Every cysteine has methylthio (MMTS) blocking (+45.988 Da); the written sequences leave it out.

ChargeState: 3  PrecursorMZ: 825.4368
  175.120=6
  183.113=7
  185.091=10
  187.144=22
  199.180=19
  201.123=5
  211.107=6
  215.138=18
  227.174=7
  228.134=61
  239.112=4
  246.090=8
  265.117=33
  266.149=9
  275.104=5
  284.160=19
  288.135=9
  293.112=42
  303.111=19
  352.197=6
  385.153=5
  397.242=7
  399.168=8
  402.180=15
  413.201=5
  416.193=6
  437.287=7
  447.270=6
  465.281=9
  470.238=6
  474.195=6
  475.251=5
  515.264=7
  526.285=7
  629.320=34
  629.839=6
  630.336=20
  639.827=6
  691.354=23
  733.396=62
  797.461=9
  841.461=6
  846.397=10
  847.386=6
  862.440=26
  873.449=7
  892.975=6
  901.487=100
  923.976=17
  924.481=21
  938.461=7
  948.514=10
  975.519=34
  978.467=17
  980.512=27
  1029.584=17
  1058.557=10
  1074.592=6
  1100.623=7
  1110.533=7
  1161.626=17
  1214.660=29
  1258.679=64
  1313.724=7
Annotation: y1+ +R 175.120 | y6+ 691.354 | y8+ +PL 901.487 | y9+ +K 1029.584 | y10+ +A 1100.623 | y11+ +N 1214.660 | y12+ +V 1313.724 | y16++ 873.449 | y17++ +T 923.976 | y18++ +I 980.512 | y20++ +GV 1058.557 | b2+ +IN 228.134 | b4+ +MG 416.193 | b5+ +V 515.264 | y18-CH4SO++ 948.514 | b2-NH3+ 211.107 | b4-NH3+ 399.168 | internal MGV 288.135 | internal NMG 303.111 | internal NMGV 402.180 | y17++ 13C 924.481
Candidate: INMGVITGDM[Oxidation]LVNAKPLPASFNR (confidence 0.99)
Theoretical neutral mass: 2473.2821 Da | Matched intensity: 40% | Source protein: ATP-dependent permease PDR12 (PDR12, Q02785) | Location: 895-917 | Stretches of unproven order: I1-N2, G8-L11, P16-L17, P18-N22

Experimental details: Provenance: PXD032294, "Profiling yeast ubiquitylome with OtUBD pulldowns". The sample material stems from Saccharomyces cerevisiae. The protease here was trypsin. Instrument of acquisition: Q Exactive.